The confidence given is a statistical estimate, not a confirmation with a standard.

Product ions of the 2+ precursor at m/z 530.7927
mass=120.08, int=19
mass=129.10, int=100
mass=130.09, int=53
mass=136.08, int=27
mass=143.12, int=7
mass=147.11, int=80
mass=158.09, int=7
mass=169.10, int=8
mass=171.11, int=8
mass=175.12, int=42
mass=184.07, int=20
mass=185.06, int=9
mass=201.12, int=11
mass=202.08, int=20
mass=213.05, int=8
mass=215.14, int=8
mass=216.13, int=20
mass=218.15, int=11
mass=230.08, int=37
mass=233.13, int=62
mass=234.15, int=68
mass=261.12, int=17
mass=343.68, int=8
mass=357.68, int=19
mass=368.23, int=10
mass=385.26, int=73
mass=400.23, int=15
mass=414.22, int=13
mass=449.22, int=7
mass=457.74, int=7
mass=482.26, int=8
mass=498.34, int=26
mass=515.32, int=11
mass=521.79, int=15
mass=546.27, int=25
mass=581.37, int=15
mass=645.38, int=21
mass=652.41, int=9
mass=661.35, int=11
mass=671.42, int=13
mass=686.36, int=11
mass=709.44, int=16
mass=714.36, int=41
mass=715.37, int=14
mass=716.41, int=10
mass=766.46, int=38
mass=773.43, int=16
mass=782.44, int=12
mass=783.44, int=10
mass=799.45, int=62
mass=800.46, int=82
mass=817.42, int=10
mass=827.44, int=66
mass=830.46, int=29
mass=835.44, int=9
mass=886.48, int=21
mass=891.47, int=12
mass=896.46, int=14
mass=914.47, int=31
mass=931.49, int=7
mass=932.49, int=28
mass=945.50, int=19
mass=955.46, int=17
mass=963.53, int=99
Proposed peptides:
1. PYERPALSK: 99%
PTMs: none | Molecular formula: C48H77N13O14 | Share of listed intensity explained: 64% | Bond coverage: 7 of 8 | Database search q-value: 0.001 | Specificity: one end was not made by the enzyme
Marked peaks:
mass=120.08, int=19, ann=n/a
mass=129.10, int=100, ann=y1-H2O
mass=130.09, int=53, ann=y1-NH3
mass=136.08, int=27, ann=Y immonium
mass=143.12, int=7, ann=n/a
mass=147.11, int=80, ann=y1
mass=158.09, int=7, ann=n/a
mass=169.10, int=8, ann=internal PA
mass=171.11, int=8, ann=n/a
mass=175.12, int=42, ann=n/a
mass=184.07, int=20, ann=n/a
mass=185.06, int=9, ann=n/a
mass=201.12, int=11, ann=y4-NH3++
mass=202.08, int=20, ann=n/a
mass=213.05, int=8, ann=n/a
mass=215.14, int=8, ann=n/a
mass=216.13, int=20, ann=y2-H2O
mass=218.15, int=11, ann=n/a
mass=230.08, int=37, ann=n/a
mass=233.13, int=62, ann=a2
mass=234.15, int=68, ann=y2
mass=261.12, int=17, ann=b2
mass=343.68, int=8, ann=n/a
mass=357.68, int=19, ann=b6++
mass=368.23, int=10, ann=n/a
mass=385.26, int=73, ann=n/a
mass=400.23, int=15, ann=n/a
mass=414.22, int=13, ann=b7++
mass=449.22, int=7, ann=b8-NH3++
mass=457.74, int=7, ann=b8++
mass=482.26, int=8, ann=y8++
mass=498.34, int=26, ann=n/a
mass=515.32, int=11, ann=y5
mass=521.79, int=15, ann=p-H2O++
mass=546.27, int=25, ann=b4
mass=581.37, int=15, ann=n/a
mass=645.38, int=21, ann=n/a
mass=652.41, int=9, ann=n/a
mass=661.35, int=11, ann=n/a
mass=671.42, int=13, ann=y6
mass=686.36, int=11, ann=a6
mass=709.44, int=16, ann=n/a
mass=714.36, int=41, ann=b6
mass=715.37, int=14, ann=n/a
mass=716.41, int=10, ann=n/a
mass=766.46, int=38, ann=n/a
mass=773.43, int=16, ann=n/a
mass=782.44, int=12, ann=y7-H2O
mass=783.44, int=10, ann=y7-NH3
mass=799.45, int=62, ann=a7
mass=800.46, int=82, ann=y7
mass=817.42, int=10, ann=n/a
mass=827.44, int=66, ann=b7
mass=830.46, int=29, ann=n/a
mass=835.44, int=9, ann=n/a
mass=886.48, int=21, ann=a8
mass=891.47, int=12, ann=n/a
mass=896.46, int=14, ann=b8-H2O
mass=914.47, int=31, ann=b8
mass=931.49, int=7, ann=n/a
mass=932.49, int=28, ann=n/a
mass=945.50, int=19, ann=y8-H2O
mass=955.46, int=17, ann=n/a
mass=963.53, int=99, ann=y8

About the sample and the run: Material from Arabidopsis thaliana was analysed. Protease for the digest: trypsin. Spectra were acquired by HCD fragmentation; the instrument was Orbitrap Exploris 480.